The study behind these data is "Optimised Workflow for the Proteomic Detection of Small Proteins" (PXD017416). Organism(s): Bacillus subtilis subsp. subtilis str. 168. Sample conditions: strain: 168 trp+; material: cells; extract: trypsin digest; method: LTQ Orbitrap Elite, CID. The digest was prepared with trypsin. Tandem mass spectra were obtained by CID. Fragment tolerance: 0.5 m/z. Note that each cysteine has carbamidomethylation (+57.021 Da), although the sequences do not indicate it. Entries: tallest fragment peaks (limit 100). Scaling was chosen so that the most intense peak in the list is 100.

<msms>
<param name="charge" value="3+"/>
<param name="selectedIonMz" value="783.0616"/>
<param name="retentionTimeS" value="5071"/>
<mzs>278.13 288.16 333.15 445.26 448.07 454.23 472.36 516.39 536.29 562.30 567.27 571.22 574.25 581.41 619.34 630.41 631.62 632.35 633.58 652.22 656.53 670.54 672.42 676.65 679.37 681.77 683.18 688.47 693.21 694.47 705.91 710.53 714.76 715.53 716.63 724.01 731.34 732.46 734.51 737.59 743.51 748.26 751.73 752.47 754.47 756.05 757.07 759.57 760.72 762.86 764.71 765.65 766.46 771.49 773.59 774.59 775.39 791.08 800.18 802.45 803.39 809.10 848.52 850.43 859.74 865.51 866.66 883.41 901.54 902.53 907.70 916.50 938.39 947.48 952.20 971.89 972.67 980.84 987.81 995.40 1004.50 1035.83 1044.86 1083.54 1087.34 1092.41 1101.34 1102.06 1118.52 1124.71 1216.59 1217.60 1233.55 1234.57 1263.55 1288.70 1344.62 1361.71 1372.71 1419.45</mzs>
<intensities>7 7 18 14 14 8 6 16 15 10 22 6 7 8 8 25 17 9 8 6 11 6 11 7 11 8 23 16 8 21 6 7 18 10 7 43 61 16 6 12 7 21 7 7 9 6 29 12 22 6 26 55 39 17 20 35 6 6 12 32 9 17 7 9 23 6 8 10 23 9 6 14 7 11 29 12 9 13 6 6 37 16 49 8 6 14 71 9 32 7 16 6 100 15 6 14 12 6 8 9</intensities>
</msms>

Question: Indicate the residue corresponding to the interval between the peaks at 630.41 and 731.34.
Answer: The spacing comes out at 100.93. That corresponds to threonine (T), residue mass 101.05.

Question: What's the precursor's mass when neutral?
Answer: The calculation (m/z − 1.00728) × 3 returns 2346.163 Da.

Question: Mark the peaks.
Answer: 445.26 is y4 | 516.39 is y5 | 574.25 is b11(2+) | 630.41 is y6 | 679.37 is b13-18(2+) | 688.47 is b13(2+) | 693.21 is y14(2+) | 724.01 is b14(2+) | 731.34 is y7 | 732.46 is y7 isotope | 743.51 is y15(2+) | 773.59 is b15(2+) | 802.45 is y8 | 803.39 is y8 isotope | 809.10 is b16(2+) | 850.43 is b17-18(2+) | 859.74 is b17(2+) | 883.41 is y9-18 | 901.54 is y9 | 902.53 is y9 isotope | 916.50 is b18(2+) | 952.20 is b19(2+) | 980.84 is b20(2+) | 1044.86 is b21(2+) | 1101.34 is b22(2+)

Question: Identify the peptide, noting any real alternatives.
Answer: RSGETEDSTIADIAVATNAGQIK
Chance of being right: 99%

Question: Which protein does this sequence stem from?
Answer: Enolase (eno, P37869), residues 368 to 390.

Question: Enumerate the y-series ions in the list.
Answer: y4, y5, y6, y7, y8, y9, y14 and y15.